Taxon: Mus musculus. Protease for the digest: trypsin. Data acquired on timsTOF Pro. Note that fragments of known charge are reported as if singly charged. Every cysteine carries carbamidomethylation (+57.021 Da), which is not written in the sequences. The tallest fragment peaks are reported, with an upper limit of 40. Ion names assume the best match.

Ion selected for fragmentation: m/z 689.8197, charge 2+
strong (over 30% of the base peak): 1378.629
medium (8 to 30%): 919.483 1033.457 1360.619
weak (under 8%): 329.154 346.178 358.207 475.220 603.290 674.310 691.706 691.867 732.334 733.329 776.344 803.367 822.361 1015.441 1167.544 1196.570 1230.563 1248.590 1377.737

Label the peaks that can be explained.
ion	m/z
y5	603.29
y6 +E	732.33
y7 +A	803.37
y9 +ET	1033.46
b2 +MK(+86.04)	346.18
b3 +E	475.22
b6 +TAE	776.34
y9-H2O	1015.44
y10-NH3	1230.56
b2-NH3	329.15
precursor	1378.63

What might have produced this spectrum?
* MK(+86.04)ETAENYLGH: 90%

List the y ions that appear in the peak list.
y5, y6, y7 and y9.

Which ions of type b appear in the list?
b2, b3 and b6.

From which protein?
Stress-70 protein, mitochondrial (Hspa9, P38647), residues 174 to 184.